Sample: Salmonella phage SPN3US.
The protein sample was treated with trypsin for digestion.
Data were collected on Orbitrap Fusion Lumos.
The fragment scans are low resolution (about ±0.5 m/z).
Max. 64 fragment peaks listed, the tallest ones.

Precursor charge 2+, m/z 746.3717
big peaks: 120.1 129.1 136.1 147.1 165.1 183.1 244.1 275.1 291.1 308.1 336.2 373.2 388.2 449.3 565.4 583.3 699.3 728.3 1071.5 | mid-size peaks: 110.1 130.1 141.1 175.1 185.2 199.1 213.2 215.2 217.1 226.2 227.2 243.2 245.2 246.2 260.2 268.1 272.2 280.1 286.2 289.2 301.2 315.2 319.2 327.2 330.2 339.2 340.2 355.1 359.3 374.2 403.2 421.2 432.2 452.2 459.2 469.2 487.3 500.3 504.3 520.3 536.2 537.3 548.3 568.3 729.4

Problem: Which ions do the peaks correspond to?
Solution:
- 308.1: b2
- 373.2: y3
- 1071.5: y9
- 147.1: y1
- 129.1: y1-H2O
- 504.3: y4
- 421.2: b3
- 355.1: y3-H2O
- 280.1: a2
- 374.2: y3 M+1
- 403.2: b3-H2O
- 500.3: b4-H2O

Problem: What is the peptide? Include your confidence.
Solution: FC(cam)IPNKEVMPEK
Certainty: 90%
Also possible: FC(cam)IPNKEVMEPK (confidence 5%)
The peaks leave doubt about the order of one residue pair.

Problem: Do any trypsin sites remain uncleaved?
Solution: 1: after K6.

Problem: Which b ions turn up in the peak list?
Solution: b2 and b3.

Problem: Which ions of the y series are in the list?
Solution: y1, y3, y4 and y9.